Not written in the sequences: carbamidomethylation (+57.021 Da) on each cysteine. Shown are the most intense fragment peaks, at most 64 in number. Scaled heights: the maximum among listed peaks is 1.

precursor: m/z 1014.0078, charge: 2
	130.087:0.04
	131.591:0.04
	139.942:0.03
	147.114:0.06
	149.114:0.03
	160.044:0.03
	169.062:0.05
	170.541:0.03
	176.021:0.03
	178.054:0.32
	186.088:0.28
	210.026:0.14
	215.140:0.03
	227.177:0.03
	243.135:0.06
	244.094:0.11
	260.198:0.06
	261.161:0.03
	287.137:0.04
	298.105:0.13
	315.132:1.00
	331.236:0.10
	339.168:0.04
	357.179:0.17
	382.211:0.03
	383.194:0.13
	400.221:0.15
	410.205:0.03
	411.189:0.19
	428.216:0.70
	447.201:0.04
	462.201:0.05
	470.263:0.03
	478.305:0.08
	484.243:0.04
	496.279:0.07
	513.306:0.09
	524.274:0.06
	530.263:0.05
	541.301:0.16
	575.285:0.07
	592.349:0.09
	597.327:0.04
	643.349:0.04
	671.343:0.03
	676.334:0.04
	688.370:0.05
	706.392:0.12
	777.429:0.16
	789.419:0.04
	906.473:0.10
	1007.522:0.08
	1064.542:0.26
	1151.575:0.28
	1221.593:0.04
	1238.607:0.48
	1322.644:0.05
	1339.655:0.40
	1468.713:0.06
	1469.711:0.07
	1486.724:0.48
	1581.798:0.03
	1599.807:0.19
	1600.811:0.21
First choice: ANEIIFTSSGTEANNFAIK, probability 98%
Formula: C89H139N23O31; Monoisotopic mass: 2026.0007 Da; Precursor error: +0.2 ppm; Matched intensity: 84%; Bond coverage: 17 of 18; Measured neutral mass: 2026.001 Da
Annotated peaks: y1 = 147.114, y2 = 260.198, y3 = 331.236, y4 = 478.305, y5 = 592.349, y6 = 706.392, y7 = 777.429, y8 = 906.473, y9 = 1007.522, y10 = 1064.542, y11 = 1151.575, y12 = 1238.607, y13 = 1339.655, y14 = 1486.724, y15 = 1599.807, b2 = 186.088, b3 = 315.132, b4 = 428.216, b5 = 541.301, b6 = 688.370, b7 = 789.419, y1-NH3 = 130.087, y14-H2O = 1468.713, y14-NH3 = 1469.711, y15-H2O = 1581.798, b2-NH3 = 169.062, b3-NH3 = 298.105, b4-H2O = 410.205, b4-NH3 = 411.189, b5-NH3 = 524.274, b6-NH3 = 671.343, a3 = 287.137, a4 = 400.221, a5 = 513.306, internal EI-CO = 215.140, internal II = 227.177, internal EI = 243.135, internal NE = 244.094, internal IF = 261.161, internal NEI-H2O = 339.168, internal NEI = 357.179, internal ANNF = 447.201, internal NEII = 470.263, y15 13C = 1600.811

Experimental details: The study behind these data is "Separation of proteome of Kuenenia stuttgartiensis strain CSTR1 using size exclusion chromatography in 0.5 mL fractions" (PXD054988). The sample originates from Candidatus Kuenenia stuttgartensis. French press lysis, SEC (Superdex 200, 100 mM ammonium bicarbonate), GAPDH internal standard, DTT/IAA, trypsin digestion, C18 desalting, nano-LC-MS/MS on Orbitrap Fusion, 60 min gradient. The sample: run type: fraction series; strain: CSTR1; material: cell extract; extract: size exclusion fraction F17 (0.5 mL); fraction: F17. Digested with trypsin. Note that the data were acquired on Orbitrap Fusion with HCD fragmentation.